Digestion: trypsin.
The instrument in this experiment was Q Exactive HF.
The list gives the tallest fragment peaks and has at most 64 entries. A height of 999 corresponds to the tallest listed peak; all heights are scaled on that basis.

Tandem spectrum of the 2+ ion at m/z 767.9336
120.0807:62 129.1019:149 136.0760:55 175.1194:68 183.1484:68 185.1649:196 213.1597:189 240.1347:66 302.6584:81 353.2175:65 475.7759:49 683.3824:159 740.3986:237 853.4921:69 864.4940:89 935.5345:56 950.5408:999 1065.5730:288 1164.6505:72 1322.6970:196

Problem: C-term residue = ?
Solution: Arginine, written R.

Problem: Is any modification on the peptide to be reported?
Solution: No reportable modification.

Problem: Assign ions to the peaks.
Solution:
y1	175.1194
y6	683.3824
y7	740.3986
y8	853.4921
y9	950.5408
y9²⁺	475.7759
y10	1065.5730
y11	1164.6505
y13	1322.6970
b2	213.1597
b4-H2O	353.2175
a2	185.1649

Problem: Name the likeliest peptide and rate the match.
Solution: IVGTVDPLGPSNPLR
Probability: 0.99

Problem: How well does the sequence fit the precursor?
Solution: The calculated m/z comes out at 767.9330, for an error of +0.8 ppm.